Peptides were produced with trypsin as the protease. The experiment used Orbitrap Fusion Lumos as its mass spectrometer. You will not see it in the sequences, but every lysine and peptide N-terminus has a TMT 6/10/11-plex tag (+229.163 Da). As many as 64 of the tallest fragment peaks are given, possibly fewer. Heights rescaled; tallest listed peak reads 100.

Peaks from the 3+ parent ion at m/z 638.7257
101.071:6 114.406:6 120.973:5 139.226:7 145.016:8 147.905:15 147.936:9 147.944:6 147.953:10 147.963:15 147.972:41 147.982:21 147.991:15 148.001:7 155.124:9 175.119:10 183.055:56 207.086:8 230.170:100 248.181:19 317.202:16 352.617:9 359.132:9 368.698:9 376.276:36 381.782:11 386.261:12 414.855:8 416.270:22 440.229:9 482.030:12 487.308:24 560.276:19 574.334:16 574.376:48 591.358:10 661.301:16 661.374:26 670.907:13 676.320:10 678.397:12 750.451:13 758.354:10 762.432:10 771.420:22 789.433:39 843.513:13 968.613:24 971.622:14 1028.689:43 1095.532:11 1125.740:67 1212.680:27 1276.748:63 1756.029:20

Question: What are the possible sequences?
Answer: SVASSQPPKPTK
Est. probability: 99%

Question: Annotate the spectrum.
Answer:
101.071 → immonium Q
230.170 → whole tag
317.202 → b1
376.276 → y1
416.270 → b2
487.308 → b3
574.376 → y3
661.374 → b5
670.907 → b9 2+
771.420 → b6-H2O
789.433 → b6
1028.689 → y5
1125.740 → y6

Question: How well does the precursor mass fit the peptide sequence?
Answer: Theoretical m/z 638.7258; mass error -0.1 ppm.

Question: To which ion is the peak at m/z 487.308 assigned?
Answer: Identity of m/z 487.308: b3 - the first 3 residues (SVA), charge 1+.

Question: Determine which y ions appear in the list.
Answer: y1, y3, y5 and y6.

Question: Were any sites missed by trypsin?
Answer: It has none.